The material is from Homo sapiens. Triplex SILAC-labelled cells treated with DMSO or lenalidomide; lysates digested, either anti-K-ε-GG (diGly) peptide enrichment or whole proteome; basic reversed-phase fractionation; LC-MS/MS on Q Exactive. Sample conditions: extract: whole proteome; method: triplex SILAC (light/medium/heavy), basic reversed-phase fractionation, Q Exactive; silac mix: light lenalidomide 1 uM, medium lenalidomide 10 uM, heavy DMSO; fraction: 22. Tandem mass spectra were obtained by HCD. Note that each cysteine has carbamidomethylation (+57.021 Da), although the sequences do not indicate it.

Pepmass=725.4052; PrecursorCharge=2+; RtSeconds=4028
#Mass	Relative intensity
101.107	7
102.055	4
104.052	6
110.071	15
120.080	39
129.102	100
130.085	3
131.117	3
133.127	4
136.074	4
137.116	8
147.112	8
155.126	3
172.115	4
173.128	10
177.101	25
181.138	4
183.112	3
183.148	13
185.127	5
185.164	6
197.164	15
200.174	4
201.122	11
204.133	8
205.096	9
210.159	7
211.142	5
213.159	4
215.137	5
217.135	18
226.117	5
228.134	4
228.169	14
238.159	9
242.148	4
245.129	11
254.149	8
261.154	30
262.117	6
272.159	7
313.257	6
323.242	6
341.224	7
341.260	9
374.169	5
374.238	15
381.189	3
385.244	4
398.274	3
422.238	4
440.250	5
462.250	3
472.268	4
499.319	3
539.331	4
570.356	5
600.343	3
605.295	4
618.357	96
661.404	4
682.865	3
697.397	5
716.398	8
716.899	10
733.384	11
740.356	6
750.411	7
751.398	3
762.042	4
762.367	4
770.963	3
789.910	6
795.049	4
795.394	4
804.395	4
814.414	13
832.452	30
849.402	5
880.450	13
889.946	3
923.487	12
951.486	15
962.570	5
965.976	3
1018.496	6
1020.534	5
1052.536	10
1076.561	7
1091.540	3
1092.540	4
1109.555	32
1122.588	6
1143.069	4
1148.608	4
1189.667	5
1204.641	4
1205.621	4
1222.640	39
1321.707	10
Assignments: 101.107 = a_1 | 120.080 = Imm-F | 129.102 = y_1-H2O | 130.085 = y_1-NH3 | 147.112 = y_1 | 185.164 = internal-VL-CO | 200.174 = a_2 | 204.133 = y_2 | 210.159 = b_2-H2O | 211.142 = b_2-NH3 | 213.159 = internal-VL | 228.134 = internal-LGG | 228.169 = b_2 | 245.129 = internal-PF | 254.149 = internal-LGT-H2O | 261.154 = y_3 | 272.159 = internal-LGT | 313.257 = a_3 | 323.242 = b_3-H2O | 374.238 = y_4 | 398.274 = b_4 | 499.319 = b_5 | 570.356 = b_6 | 618.357 = y_6 | 716.398 = precursor-H2O^2 | 716.899 = precursor-H2O^2 M+1 | 733.384 = y_7 | 832.452 = b_8 | 880.450 = y_8 | 951.486 = y_9 | 1052.536 = y_10 | 1091.540 = y_11-H2O | 1092.540 = y_11-H2O M+1 | 1109.555 = y_11 | 1205.621 = y_12-NH3 | 1222.640 = y_12 | 1321.707 = y_13
Sequences that fit:
1. KVLGTAFDPFLGGK: 99%
Modified residues: none | Formula: C69H108N16O18 | Theoretical neutral mass: 1448.8028 Da | Precursor error: -4.8 ppm | Organism: Homo sapiens